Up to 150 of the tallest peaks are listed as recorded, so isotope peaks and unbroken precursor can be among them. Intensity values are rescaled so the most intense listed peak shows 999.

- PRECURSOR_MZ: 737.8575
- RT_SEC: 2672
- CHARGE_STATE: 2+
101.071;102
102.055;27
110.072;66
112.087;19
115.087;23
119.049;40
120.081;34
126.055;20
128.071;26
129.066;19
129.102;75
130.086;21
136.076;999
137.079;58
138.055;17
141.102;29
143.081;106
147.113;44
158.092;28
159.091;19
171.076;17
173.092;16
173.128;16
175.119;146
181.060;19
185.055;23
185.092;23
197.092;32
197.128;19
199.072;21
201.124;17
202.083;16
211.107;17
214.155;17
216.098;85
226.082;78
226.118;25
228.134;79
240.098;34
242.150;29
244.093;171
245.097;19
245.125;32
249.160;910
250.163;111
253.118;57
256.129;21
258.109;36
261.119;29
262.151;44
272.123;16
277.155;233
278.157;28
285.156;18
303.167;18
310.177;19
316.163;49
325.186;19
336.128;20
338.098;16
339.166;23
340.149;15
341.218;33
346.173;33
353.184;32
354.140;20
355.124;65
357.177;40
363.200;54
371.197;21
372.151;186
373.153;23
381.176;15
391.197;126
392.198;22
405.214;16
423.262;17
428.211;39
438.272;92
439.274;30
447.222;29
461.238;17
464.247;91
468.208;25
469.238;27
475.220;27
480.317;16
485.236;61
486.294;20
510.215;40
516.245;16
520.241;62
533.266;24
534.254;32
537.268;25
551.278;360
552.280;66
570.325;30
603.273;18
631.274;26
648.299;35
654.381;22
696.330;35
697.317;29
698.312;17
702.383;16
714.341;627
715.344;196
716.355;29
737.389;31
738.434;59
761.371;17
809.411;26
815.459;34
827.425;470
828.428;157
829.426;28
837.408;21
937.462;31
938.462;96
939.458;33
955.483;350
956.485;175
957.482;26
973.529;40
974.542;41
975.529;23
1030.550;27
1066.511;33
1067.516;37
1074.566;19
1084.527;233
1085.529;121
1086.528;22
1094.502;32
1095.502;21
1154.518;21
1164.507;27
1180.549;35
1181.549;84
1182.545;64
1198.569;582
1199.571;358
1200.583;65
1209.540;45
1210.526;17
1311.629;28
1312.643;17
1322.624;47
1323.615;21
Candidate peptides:
1. YINEQLYSTTSR - 90%
Formula: C64H99N17O23 | Calculated monoisotopic mass: 1473.7100 Da | Precursor mass error: -6.5 ppm | Cleavages seen: 10 of 11 | Protein's organism: Drosophila melanogaster | Observed mass: 1473.700 Da
Explained peaks:
136.076  immonium Y
249.160  a2
714.341  y6
1198.569  y10
827.425  y7
551.278  y5
1199.571  y10 13C
955.483  y8
1084.527  y9
277.155  b2
715.344  y6 13C
372.151  int. NEQ
956.485  y8 13C
244.093  int. NE
828.428  y7 13C
175.119  y1
391.197  b3
1085.529  y9 13C
250.163  a2 13C
101.071  immonium Q
938.462  y8-NH3
464.247  y4
216.098  int. NE-CO
1181.549  y10-NH3
228.134  int. IN
226.082  int. NE-H2O
552.280  y5 13C
1200.583  y10 13C2
1182.545  y10-NH3 13C
520.241  b4
485.236  int. INEQ
137.079  immonium Y 13C
363.200  y3
262.151  y2
357.177  int. INE
1067.516  y9-H2O 13C
258.109  int. EQ
1180.549  y10-H2O
696.330  y6-H2O
648.299  b5
240.098  int. EQ-H2O
939.458  y8-NH3 13C
346.173  y3-NH3
1066.511  y9-H2O
534.254  y5-NH3
245.125  y2-NH3
242.150  int. QL
447.222  y4-NH3
697.317  y6-NH3
158.092  y1-NH3
278.157  b2 13C
829.426  y7 13C2
469.238  y8-H2O^2+
102.055  immonium E
809.411  y7-H2O
631.274  b5-NH3
957.482  y8 13C2
533.266  y5-H2O
339.166  int. INE-H2O
373.153  int. NEQ 13C
392.198  b3 13C
1086.528  y9 13C2
354.140  int. NEQ-H2O
112.087  immonium R-NH3
245.097  int. NE 13C
214.155  int. QL-CO
405.214  y7-H2O^2+

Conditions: Sample species: Drosophila melanogaster. Enzyme: trypsin. Run on Q Exactive, fragmented with HCD.